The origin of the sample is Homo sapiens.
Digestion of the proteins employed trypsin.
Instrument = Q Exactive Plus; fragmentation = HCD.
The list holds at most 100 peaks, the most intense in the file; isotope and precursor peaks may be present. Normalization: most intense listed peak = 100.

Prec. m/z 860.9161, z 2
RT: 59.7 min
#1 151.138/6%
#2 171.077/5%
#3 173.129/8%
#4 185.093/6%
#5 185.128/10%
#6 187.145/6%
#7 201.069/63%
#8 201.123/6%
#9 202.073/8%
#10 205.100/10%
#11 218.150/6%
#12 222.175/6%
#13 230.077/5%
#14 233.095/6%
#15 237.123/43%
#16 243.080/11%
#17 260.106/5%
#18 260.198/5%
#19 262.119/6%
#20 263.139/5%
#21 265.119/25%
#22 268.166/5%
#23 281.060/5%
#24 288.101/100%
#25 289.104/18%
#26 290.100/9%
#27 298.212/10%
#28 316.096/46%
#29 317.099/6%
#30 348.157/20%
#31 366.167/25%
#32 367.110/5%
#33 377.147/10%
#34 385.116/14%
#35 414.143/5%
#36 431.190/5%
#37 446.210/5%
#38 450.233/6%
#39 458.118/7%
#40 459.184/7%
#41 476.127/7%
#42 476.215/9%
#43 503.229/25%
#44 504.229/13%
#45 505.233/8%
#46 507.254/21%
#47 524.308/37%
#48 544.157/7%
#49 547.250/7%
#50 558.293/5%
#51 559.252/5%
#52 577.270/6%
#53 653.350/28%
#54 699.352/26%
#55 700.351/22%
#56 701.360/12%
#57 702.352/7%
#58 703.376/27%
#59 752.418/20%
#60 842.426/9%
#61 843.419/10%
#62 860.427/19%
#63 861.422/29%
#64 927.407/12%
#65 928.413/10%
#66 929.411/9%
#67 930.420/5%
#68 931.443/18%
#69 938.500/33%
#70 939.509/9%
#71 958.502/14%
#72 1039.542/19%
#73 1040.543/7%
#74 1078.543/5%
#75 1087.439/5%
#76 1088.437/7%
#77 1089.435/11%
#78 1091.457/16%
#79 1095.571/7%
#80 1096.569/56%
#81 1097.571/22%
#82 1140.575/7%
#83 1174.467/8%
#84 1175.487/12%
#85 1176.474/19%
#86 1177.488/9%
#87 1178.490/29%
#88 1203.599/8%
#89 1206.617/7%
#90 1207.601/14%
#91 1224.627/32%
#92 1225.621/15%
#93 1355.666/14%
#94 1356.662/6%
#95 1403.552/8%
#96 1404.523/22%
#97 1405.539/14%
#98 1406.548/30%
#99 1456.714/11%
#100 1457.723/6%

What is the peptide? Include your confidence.
TYTMQGTWVEPELR[Label:13C(6)15N(4)] - high, 99%

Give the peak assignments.
ion	m/z
y1	185.128
a2	237.123
b2	265.119
y2	298.212
b3-H2O	348.157
b3	366.167
y4	524.308
y5	653.350
y6	752.418
y7	938.500
y7+i	939.509
y8	1039.542
y8+i	1040.543
y9	1096.569
y9+i	1097.571
y10-H2O	1206.617
y10-NH3	1207.601
y10	1224.627
y10+i	1225.621
y11	1355.666
y11+i	1356.662
y12	1456.714
y12+i	1457.723

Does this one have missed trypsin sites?
Count: 0.

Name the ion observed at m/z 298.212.
The peak at m/z 298.212 comes from y2, that is, the last 2 residues (LR), charge 1+.